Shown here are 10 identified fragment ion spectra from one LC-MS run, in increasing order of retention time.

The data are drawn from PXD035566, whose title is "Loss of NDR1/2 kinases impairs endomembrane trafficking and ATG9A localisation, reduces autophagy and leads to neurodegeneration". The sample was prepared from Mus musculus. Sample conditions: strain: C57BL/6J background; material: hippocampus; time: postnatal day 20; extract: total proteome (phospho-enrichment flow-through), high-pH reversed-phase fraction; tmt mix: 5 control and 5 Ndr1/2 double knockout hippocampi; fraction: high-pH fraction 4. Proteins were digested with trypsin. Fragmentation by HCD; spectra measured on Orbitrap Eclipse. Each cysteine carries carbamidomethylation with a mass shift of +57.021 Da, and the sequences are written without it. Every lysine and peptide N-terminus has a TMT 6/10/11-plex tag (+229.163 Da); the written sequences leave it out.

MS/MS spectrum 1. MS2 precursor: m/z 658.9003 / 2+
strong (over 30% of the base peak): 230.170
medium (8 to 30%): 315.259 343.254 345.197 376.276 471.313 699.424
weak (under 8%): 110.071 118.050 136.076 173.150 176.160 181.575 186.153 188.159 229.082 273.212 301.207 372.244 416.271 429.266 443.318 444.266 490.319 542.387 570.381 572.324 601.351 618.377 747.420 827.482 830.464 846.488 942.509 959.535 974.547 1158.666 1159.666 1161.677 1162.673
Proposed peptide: LQVEQNK (confidence 99%)
Ion assignments:
230.170 → intact tag
315.259 → a1
343.254 → b1
376.276 → y1
443.318 → a2
471.313 → b2
490.319 → y2
542.387 → a3
570.381 → b3
601.351 → y3-NH3
618.377 → y3
699.424 → b4
747.420 → y4
827.482 → b5
846.488 → y5
974.547 → y6

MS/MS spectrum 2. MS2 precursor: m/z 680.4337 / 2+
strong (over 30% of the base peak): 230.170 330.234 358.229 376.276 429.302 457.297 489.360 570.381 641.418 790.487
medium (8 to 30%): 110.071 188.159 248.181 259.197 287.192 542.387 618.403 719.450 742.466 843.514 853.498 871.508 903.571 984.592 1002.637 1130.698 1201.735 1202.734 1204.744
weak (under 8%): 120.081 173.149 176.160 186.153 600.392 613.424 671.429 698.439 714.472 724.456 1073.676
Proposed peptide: GAVIATELK (confidence 99%)
Ion assignments:
230.170 → intact tag
259.197 → a1
287.192 → b1
330.234 → a2
358.229 → b2
376.276 → y1
429.302 → a3
457.297 → b3
489.360 → y2
542.387 → a4
570.381 → b4
600.392 → y3-H2O
613.424 → a5
618.403 → y3
641.418 → b5
671.429 → parent-H2O^2+
714.472 → a6
719.450 → y4
724.456 → b6-H2O
742.466 → b6
790.487 → y5
843.514 → a7
853.498 → b7-H2O
871.508 → b7
903.571 → y6
984.592 → b8
1002.637 → y7
1073.676 → y8

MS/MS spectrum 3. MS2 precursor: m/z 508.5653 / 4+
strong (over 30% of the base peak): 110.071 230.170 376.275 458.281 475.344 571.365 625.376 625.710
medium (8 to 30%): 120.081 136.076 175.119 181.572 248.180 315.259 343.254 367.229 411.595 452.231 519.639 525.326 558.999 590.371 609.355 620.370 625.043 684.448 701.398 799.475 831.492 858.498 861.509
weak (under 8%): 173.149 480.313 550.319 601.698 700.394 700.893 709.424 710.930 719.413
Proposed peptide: IDLLDRKEDVK (confidence 99%)
Ion assignments:
230.170 → intact tag
315.259 → a1
343.254 → b1
376.275 → y1
411.595 → y6^3+
458.281 → b2
475.344 → y2
519.639 → b9^3+
525.326 → y9^3+
571.365 → b3
590.371 → y3
684.448 → b4
701.398 → y4-H2O
719.413 → y4
799.475 → b5

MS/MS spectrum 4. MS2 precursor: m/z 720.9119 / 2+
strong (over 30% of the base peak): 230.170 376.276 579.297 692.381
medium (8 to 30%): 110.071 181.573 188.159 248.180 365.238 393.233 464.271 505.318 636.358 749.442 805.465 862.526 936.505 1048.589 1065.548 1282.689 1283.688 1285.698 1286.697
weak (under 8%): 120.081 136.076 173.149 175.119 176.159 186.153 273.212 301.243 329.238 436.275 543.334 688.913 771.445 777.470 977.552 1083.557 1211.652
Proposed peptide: YADLLMEK (confidence 99%)
Ion assignments:
136.076 → immonium Y
230.170 → intact tag
365.238 → a1
376.276 → y1
393.233 → b1
436.275 → a2
464.271 → b2
505.318 → y2
579.297 → b3
636.358 → y3
692.381 → b4
749.442 → y4
777.470 → a5
805.465 → b5
862.526 → y5
936.505 → b6
977.552 → y6
1048.589 → y7
1065.548 → b7

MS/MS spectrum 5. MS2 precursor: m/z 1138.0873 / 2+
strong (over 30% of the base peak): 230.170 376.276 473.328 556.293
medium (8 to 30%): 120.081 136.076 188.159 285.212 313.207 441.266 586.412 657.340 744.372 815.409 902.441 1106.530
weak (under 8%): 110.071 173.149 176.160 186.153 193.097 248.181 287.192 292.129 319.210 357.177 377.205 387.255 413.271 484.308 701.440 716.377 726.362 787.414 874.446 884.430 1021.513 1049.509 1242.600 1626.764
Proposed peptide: M(+15.99)QDTSASFGYQLDLPK (confidence 90%)
Ion assignments:
120.081 → immonium F
136.076 → immonium Y
230.170 → intact tag
292.129 → internal SFG
357.177 → internal QLD
376.276 → y1
377.205 → b1
441.266 → b2-CH4SO
473.328 → y2
556.293 → b3-CH4SO
586.412 → y3
657.340 → b4-CH4SO
701.440 → y4
744.372 → b5-CH4SO
815.409 → b6-CH4SO
902.441 → b7-CH4SO
1049.509 → b8-CH4SO
1106.530 → b9-CH4SO

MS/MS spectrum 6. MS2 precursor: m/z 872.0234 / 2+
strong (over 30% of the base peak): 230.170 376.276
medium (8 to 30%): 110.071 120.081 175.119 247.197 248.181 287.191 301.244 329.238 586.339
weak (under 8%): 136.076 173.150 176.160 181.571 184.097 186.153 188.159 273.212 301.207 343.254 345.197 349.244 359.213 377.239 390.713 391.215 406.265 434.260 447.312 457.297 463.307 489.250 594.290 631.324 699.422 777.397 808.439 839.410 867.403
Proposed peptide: VQELIQENLAK (confidence 99%)
Ion assignments:
230.170 → intact tag
301.244 → a1
329.238 → b1
376.276 → y1
447.312 → y2
457.297 → b2
586.339 → b3
699.422 → b4

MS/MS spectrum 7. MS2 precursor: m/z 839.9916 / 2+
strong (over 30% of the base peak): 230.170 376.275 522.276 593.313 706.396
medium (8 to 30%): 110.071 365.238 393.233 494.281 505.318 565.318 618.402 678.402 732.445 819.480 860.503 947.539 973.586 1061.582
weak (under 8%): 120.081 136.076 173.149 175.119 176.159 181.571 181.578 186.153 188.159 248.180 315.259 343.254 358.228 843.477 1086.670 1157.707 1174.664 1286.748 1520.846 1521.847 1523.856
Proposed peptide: YEALIQNLEK (confidence 99%)
Ion assignments:
136.076 → immonium Y
230.170 → intact tag
365.238 → a1
376.275 → y1
393.233 → b1
494.281 → a2
505.318 → y2
522.276 → b2
565.318 → a3
593.313 → b3
618.402 → y3
678.402 → a4
706.396 → b4
732.445 → y4
819.480 → b5
843.477 → y5-NH3
860.503 → y5
947.539 → b6
973.586 → y6
1061.582 → b7
1086.670 → y7
1157.707 → y8
1174.664 → b8
1286.748 → y9

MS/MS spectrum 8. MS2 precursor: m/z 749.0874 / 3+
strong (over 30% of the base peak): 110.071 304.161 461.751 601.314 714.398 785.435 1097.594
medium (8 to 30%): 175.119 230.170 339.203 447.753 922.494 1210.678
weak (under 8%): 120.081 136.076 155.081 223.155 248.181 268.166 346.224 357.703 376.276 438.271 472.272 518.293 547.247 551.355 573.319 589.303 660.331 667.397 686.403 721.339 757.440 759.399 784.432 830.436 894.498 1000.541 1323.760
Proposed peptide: GNAELAHILPGLAVLGADER (confidence 99%)
Ion assignments:
110.071 → immonium H
155.081 → internal PG
175.119 → y1
230.170 → intact tag
268.166 → internal LPG
304.161 → y2
339.203 → internal PGLA
438.271 → internal PGLAV
461.751 → b7^2+
472.272 → b3
518.293 → b8^2+
547.247 → y5
551.355 → internal PGLAVL
573.319 → a4
601.314 → b4
660.331 → y6
686.403 → a5
714.398 → b5
757.440 → a6
759.399 → y7
785.435 → b6
830.436 → y8
894.498 → a7
922.494 → b7
1000.541 → y10
1097.594 → y11
1210.678 → y12
1323.760 → y13

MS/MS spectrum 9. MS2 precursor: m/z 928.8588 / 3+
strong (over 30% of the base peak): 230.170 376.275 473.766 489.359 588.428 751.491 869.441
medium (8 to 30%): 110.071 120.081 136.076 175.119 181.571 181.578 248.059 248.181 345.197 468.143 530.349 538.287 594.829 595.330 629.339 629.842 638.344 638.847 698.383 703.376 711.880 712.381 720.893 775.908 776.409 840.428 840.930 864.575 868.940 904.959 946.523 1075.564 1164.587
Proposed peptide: DKEDELSFQEGAIIYVIK (confidence 99%)
Ion assignments:
120.081 → immonium F
136.076 → immonium Y
230.170 → intact tag
345.197 → b1
376.275 → y1
473.766 → b4^2+
489.359 → y2
538.287 → b5^2+
588.428 → y3
594.829 → b6^2+
595.330 → b6^2+ 13C
629.339 → b7-H2O^2+
629.842 → b7-H2O^2+ 13C
638.344 → b7^2+
638.847 → b7^2+ 13C
711.880 → b8^2+
712.381 → b8^2+ 13C
751.491 → y4
775.908 → b9^2+
776.409 → b9^2+ 13C
840.428 → b10^2+
840.930 → b10^2+ 13C
864.575 → y5
868.940 → b11^2+
946.523 → b4
1075.564 → b5

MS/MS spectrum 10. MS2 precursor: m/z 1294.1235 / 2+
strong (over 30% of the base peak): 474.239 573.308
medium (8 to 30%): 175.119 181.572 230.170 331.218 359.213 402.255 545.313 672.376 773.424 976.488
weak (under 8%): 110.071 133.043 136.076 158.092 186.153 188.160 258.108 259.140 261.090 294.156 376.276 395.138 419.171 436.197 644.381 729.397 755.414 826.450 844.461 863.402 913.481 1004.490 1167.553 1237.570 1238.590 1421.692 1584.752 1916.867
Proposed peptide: EDVVTACYALMELGIQECTR (confidence 99%)
Ion assignments:
133.043 → immonium C(cam)
136.076 → immonium Y
158.092 → y1-NH3
175.119 → y1
230.170 → intact tag
258.108 → internal QE
259.140 → y2-NH3
261.090 → internal ME
331.218 → a1
359.213 → b1
395.138 → internal ACY
419.171 → y3-NH3
436.197 → y3
474.239 → b2
545.313 → a3
573.308 → b3
644.381 → a4
672.376 → b4
755.414 → b5-H2O
773.424 → b5
826.450 → b6-H2O
844.461 → b6
863.402 → y7
976.488 → y8
1004.490 → b7
1167.553 → b8
1238.590 → b9